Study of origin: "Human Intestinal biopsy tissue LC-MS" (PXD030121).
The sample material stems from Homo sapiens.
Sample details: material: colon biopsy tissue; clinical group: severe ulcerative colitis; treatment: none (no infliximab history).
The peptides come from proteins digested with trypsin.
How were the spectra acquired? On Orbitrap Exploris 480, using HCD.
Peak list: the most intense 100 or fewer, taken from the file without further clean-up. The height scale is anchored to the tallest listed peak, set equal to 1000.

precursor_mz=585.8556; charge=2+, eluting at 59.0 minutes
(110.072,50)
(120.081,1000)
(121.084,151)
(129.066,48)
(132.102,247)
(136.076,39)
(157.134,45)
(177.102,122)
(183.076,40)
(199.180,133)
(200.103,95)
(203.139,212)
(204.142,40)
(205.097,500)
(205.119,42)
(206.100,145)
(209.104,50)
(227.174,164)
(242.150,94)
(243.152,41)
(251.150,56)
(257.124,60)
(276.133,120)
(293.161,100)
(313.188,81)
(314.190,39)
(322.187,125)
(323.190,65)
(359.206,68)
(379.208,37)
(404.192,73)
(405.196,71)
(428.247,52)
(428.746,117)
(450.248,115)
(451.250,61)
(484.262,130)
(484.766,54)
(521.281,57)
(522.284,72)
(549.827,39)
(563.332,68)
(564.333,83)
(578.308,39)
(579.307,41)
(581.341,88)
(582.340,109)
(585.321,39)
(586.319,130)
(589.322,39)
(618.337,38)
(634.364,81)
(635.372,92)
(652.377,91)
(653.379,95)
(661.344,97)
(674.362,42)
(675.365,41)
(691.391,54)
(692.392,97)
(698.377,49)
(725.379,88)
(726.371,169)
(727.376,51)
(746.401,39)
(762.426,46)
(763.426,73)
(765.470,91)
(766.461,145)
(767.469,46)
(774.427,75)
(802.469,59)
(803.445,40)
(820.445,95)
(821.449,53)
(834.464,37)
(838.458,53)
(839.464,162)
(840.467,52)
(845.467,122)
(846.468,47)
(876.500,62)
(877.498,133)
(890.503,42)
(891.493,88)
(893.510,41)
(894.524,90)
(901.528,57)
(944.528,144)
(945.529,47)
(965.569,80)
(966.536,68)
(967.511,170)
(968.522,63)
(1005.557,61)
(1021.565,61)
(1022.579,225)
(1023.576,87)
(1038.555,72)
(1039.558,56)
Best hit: LIVALMK[Carbamyl]PSR
Reliability: uncertain
Observed mass: 1169.697 Da
Fragment annotation: 199.180: a2 | 227.174: b2 | 359.206: y3 | 379.208: y6-NH3++ | 661.344: y5 | 774.427: y6 | 845.467: y7 | 846.468: y7 isotope | 944.528: y8 | 945.529: y8 isotope